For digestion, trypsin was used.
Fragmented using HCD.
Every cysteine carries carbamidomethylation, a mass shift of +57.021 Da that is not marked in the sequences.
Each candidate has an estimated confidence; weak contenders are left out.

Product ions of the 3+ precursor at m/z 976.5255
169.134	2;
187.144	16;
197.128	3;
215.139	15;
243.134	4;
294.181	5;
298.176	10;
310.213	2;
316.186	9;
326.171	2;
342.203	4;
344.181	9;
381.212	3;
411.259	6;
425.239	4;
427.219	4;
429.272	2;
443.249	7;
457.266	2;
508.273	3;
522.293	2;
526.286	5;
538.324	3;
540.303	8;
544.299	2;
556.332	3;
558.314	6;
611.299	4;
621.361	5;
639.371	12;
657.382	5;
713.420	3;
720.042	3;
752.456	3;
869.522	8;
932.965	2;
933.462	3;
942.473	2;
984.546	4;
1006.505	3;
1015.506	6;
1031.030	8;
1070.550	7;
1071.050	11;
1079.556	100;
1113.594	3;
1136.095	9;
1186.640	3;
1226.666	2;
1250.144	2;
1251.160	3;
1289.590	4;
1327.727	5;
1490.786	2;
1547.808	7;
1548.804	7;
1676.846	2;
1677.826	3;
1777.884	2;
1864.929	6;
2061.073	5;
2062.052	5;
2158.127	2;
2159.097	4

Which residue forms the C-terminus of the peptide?
The residue is lysine (K).

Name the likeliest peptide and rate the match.
1) TITLEVLPPVSTEGYTIEDRPVLQEK, probability 0.99

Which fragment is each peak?
y19 2+ = 1079.556, a2 = 187.144, b2 = 215.139, b6-H2O = 639.371, y19-NH3 2+ = 1071.050, b3-H2O = 298.176, int TLE = 344.181, b3 = 316.186, y20 2+ = 1136.095, b5-H2O = 540.303, y7 = 869.522, y18 2+ = 1031.030, y13 iso1 = 1548.804, int TLEV = 443.249, y19-H2O 2+ = 1070.550, y13 = 1547.808, b4-H2O = 411.259, b5 = 558.314, y16 = 1864.929, y11 = 1327.727, b6 = 657.382, int PPV = 294.181, y18 = 2061.073, y8 = 984.546, int LEV = 342.203, int LE = 243.134, y9 = 1113.594, y16 2+ iso1 = 933.462, b7-H2O = 752.456, y6 = 713.420, int PPVS = 381.212, b2-H2O = 197.128, y14 = 1676.846, int TLE-H2O = 326.171, y15 = 1777.884, y19 = 2158.127, y12 = 1490.786, y10 = 1226.666, int ITLE = 457.266, y16 2+ = 932.965, b4 = 429.272, y22 2+ = 1250.144, int VLP = 310.213

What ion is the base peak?
The ion y19 2+ gives the peak at m/z 1079.556; it corresponds to the last 19 residues (PPVSTEGYTIEDRPVLQEK), charge 2+.

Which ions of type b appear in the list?
b2, b3, b4, b5 and b6.